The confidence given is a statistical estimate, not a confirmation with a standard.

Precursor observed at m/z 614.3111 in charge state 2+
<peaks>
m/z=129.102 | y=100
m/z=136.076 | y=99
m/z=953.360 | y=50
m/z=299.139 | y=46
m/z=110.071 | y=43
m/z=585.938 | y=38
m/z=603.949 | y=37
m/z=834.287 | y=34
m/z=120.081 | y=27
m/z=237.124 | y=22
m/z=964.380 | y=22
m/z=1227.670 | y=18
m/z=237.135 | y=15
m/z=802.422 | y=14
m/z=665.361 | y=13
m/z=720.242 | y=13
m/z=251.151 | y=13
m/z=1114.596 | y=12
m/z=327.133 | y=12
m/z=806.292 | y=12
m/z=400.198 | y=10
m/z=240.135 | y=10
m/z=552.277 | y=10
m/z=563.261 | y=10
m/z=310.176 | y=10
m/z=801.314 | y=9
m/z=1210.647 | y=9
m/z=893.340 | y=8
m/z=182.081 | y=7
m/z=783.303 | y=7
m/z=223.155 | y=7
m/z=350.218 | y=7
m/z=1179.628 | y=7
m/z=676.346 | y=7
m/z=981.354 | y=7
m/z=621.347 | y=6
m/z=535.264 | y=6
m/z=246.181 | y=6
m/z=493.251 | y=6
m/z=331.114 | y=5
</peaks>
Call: YYVHLGGQKY (confidence 0.99)
Formula: C59H82N14O15 | Precursor error: -0.6 ppm | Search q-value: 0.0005 | From protein: E3 ubiquitin-protein ligase RNF213 (RNF213, Q63HN8) | Protein's organism: Homo sapiens | Observed mass: 1226.608 Da
Assigned peaks: immonium H 110.071 | immonium Y 136.076 | y1 182.081 | a2 299.139 | y2 310.176 | b2 327.133 | internal VHL 350.218 | internal YVH 400.198 | a4 535.264 | y5 552.277 | b4 563.261 | y6 665.361 | b5 676.346 | y7 802.422

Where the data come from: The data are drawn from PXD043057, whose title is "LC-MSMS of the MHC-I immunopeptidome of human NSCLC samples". Sample organism: Homo sapiens. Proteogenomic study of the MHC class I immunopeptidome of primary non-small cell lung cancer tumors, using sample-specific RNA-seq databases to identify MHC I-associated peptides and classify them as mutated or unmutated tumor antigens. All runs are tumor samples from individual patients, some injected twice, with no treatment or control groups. Sample conditions: material: lung tumor tissue; clinical group: non-small cell lung carcinoma; extract: MHC class I immunoprecipitation (W6/32), eluted peptides. Protease: none. Instrument = orbitrap.